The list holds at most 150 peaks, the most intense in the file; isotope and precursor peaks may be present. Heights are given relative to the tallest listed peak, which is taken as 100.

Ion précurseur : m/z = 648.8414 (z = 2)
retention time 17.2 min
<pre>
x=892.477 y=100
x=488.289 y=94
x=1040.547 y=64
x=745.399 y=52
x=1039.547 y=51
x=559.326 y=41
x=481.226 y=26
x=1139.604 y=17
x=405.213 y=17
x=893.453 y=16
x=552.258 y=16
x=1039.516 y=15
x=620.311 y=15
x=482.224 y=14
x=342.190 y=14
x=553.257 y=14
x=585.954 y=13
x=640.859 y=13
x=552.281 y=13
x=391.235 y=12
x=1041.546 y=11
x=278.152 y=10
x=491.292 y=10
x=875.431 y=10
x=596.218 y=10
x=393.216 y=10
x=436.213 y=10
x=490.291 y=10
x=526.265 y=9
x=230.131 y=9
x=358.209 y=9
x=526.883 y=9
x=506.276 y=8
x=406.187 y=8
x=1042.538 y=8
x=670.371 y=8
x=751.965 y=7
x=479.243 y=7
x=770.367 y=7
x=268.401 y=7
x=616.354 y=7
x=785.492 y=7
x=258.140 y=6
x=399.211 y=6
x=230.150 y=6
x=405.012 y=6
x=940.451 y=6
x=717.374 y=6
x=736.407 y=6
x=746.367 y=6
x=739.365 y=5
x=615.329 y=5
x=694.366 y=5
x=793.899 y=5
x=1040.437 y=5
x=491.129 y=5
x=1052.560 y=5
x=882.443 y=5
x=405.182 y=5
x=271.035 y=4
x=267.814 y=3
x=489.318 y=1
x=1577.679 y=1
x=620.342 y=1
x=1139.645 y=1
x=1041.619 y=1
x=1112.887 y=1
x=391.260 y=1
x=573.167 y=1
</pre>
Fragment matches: 278.152: y2, 391.235: y3, 488.289: y4, 559.326: y5, 745.399: y6, 892.477: y7, 1039.547: y8, 258.140: b2, 405.213: b3, 552.281: b4, 875.431: y7-NH3, 230.150: a2, 552.258: int. FFWA, 1040.547: y8 isotope, 1041.546: y8 2nd isotope
Suggested sequence: (cam)-TVFFWAPIMK, probability 75%

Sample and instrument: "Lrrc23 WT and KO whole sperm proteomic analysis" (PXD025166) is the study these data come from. The sample is from Mus musculus. Recorded for this sample: material: sperm; genotype: wild type; extract: urea lysate, trypsin digest. Digestion enzyme: trypsin. The instrument in this experiment was timsTOF Pro.